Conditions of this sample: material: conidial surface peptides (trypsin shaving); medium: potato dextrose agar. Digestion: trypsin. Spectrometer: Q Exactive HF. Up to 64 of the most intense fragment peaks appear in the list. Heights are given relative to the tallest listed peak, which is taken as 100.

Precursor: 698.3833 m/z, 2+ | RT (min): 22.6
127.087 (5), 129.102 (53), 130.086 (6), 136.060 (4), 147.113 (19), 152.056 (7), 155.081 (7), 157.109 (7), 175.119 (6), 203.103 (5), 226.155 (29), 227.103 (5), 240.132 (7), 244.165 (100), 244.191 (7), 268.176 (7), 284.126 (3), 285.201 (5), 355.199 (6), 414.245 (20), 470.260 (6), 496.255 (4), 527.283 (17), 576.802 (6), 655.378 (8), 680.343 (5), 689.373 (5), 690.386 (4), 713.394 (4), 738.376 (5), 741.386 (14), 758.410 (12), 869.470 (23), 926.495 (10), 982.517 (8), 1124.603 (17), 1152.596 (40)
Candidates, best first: {"RKEPTEKGPEPK": "99%"}
Modifications: none
Monoisotopic mass: 1394.7518 Da
Error: +0.2 ppm
Explained intensity: 80%
Annotation:
int(GP-28): 127.087
y1-18: 129.102
y1-17: 130.086
y1: 147.113
int(GP): 155.081
y2-18: 226.155
int(EP): 227.103
y2: 244.165
b2-17: 268.176
b2: 285.201
y3-18: 355.199
b3: 414.245
y4: 470.260
y5: 527.283
b10(2+): 576.802
y6: 655.378
precursor-18(2+): 689.373
a6: 713.394
b6: 741.386
b8: 926.495
y9: 982.517
a10: 1124.603
b10: 1152.596